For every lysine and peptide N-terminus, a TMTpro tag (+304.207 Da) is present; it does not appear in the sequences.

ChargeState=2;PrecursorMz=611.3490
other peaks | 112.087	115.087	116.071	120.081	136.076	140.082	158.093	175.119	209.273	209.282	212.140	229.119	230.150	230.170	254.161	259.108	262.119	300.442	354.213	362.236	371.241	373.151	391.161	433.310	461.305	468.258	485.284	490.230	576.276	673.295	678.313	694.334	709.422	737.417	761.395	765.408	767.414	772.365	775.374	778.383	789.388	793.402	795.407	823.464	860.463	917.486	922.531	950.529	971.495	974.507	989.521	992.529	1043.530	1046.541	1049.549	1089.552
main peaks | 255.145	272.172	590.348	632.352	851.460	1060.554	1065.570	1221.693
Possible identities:
#1 GVEFNVPR | 0.99
Calculated monoisotopic mass: 1220.6838 Da
Precursor error: -0.3 ppm
Backbone bonds with an ion: 7 of 7
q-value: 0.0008
Source protein: Titin (TTN, Q8WZ42)
Taxon: Homo sapiens
Measured neutral mass: 1220.683 Da
Ion assignments:
immonium R-NH3: 112.087
immonium F: 120.081
y1-NH3: 158.093
y1: 175.119
y2-H2O: 254.161
y2-NH3: 255.145
y2: 272.172
y3-NH3: 354.213
b1: 362.236
y3: 371.241
int. EFN-H2O: 373.151
int. EFN: 391.161
a2: 433.310
b2: 461.305
y4-NH3: 468.258
y4: 485.284
int. VEFN: 490.230
b3: 590.348
y5: 632.352
a4: 709.422
b4: 737.417
y6: 761.395
a5: 823.464
b5: 851.460
y7: 860.463
a6: 922.531
b6: 950.529
p: 1221.693

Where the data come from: Taxon: Homo sapiens. The peptides result from digestion with trypsin. The instrument used was Q Exactive HF-X. Peaks come from MaxQuant's processed lists, in which most multiply charged fragments are given as 1+.